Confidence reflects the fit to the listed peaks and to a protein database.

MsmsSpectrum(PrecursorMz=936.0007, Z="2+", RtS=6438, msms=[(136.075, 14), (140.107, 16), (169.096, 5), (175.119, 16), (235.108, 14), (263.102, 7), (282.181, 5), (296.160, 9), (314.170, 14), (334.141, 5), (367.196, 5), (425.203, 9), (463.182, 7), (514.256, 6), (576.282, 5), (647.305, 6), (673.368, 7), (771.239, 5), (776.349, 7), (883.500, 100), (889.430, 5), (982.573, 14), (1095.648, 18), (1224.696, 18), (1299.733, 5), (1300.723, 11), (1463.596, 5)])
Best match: DFAEK(+56.03)ELVPIAAQLDR - 90%
Modifications: propionylation on K5; Calculated monoisotopic mass: 1869.9836 Da; Bonds covered: 9 of 15; Protein: Short-chain specific acyl-CoA dehydrogenase, mitochondrial (Acads, Q07417); Residues: 47-62; Organism: Mus musculus; Measured neutral mass: 1869.987 Da; Residues whose order the peaks leave open: D1-F2, P9-I10, A11-D15
Fragment matches:
- 175.119: y1+ +R
- 673.368: y6+
- 883.500: y8+ +PI
- 982.573: y9+ +V
- 1095.648: y10+ +L
- 1224.696: y11+ +E
- 263.102: b2+ +DF
- 334.141: b3+ +A
- 463.182: b4+ +E
- 647.305: b5+ +K(+56.03)
- 776.349: b6+ +E
- 889.430: b7+ +L
- 514.256: y4-NH3+
- 235.108: a2+
- 282.181: internal-PIA
- 296.160: internal-EK(+56.03)-H2O
- 314.170: internal-EK(+56.03)

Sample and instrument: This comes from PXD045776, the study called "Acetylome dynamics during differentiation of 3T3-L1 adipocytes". Sample species: Mus musculus. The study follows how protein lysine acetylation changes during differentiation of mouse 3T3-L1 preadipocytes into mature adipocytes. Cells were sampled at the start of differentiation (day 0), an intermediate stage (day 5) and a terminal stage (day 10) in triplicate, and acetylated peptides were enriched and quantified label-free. Sample details: strain: 3T3-L1; material: differentiating adipocyte cells; extract: acetyl-lysine peptide immunoaffinity enrichment. Proteins were cut into peptides with trypsin. What were the spectra measured on? Q Exactive HF.